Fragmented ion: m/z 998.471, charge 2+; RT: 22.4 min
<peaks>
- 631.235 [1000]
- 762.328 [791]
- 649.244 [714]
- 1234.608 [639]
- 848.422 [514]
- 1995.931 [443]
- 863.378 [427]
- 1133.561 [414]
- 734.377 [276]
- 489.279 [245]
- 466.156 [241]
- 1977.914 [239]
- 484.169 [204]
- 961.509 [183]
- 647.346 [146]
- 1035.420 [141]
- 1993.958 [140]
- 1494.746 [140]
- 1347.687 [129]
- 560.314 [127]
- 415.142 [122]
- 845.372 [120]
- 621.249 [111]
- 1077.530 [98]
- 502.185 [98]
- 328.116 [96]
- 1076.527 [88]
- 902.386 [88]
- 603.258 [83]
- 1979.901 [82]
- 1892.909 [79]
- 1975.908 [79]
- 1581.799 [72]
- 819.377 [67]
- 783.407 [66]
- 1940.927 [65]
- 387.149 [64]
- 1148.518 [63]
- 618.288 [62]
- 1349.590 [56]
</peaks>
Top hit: [Gln->pyro-Glu]-QSESSFITGDINSSASLNR (confidence 99%)
Modified residues: cyclisation to pyroglutamate on the N-terminus
Elemental formula: C82H130N24O34
Monoisotopic mass: 1994.9181 Da
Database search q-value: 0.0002
Observed mass: 1994.927 Da
Residues the ladder does not order: Q1-E3, S16-R19
Annotated peaks: b3 (328.116), a4 (387.149), b4 (415.142), b5-H2O (484.169), y4 (489.279), b5 (502.185), y5 (560.314), a6 (621.249), b6-H2O (631.235), y6 (647.346), b6 (649.244), y7 (734.377), b7 (762.328), b8-H2O (845.372), y8 (848.422), b8 (863.378), b9-H2O (902.386), y9 (961.509), b10 (1035.420), y10 (1076.527), y10 13C (1077.530), y11 (1133.561), b11 (1148.518), y12 (1234.608), y13 (1347.687), b13 (1349.590), y14 (1494.746), y15 (1581.799), prec (1995.931)

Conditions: The sample is from Mus musculus. Recorded for this sample: extract: BONCAT-labelled protein enrichment (DBCO beads). Digested with trypsin. The data come from timsTOF Pro.